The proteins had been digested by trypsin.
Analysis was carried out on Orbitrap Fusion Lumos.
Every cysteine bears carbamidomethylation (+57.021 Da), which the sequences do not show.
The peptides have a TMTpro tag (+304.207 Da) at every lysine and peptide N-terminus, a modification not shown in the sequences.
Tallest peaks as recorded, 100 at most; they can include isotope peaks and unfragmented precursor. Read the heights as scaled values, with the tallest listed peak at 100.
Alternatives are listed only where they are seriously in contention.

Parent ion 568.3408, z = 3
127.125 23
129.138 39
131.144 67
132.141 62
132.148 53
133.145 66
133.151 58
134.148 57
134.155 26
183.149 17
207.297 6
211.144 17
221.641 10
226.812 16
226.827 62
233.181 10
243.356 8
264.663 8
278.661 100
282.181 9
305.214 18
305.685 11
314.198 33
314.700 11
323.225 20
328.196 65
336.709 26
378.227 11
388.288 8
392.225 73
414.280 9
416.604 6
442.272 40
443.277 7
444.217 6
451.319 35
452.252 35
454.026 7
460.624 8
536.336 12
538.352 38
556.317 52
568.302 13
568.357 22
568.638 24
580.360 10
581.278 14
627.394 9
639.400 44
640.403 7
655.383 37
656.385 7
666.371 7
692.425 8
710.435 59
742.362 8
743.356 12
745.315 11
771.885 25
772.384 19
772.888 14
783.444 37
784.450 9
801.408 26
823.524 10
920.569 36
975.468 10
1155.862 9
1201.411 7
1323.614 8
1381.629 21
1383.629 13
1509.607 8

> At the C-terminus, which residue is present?
Lysine, written K.

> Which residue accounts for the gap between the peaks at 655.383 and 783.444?
The separation is 128.061, consistent with glutamine (Q) at residue mass 128.059.

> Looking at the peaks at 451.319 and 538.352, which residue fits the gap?
Peak-to-peak difference 87.033; matches serine (S), residue mass 87.032.

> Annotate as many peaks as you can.
451.319 -> y1+ +K | 538.352 -> y2+ +S | 639.400 -> y3+ +T | 710.435 -> y4+ +A | 823.524 -> y5+ +L | 920.569 -> y6+ +P | 442.272 -> b1+ +H | 221.641 -> b1++ | 556.317 -> b2+ +N | 278.661 -> b2++ | 655.383 -> b3+ +V | 328.196 -> b3++ | 783.444 -> b4+ +Q | 392.225 -> b4++ | 692.425 -> y4-H2O+ | 414.280 -> a1+ | 627.394 -> a3+ | 183.149 -> internal PL-CO | 211.144 -> internal PL | 282.181 -> internal PLA | 305.214 -> cleaved tag | 127.125 -> reporter ion | 129.138 -> reporter ion | 131.144 -> reporter ion | 132.141 -> reporter ion | 132.148 -> reporter ion | 133.145 -> reporter ion | 133.151 -> reporter ion | 134.148 -> reporter ion | 134.155 -> reporter ion | 443.277 -> b1+ isotope | 640.403 -> y3+ isotope | 656.385 -> b3+ isotope | 784.450 -> b4+ isotope

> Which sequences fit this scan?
{"HNVQPLATSK": "99%"}

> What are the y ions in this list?
y1, y2, y3, y4, y5 and y6.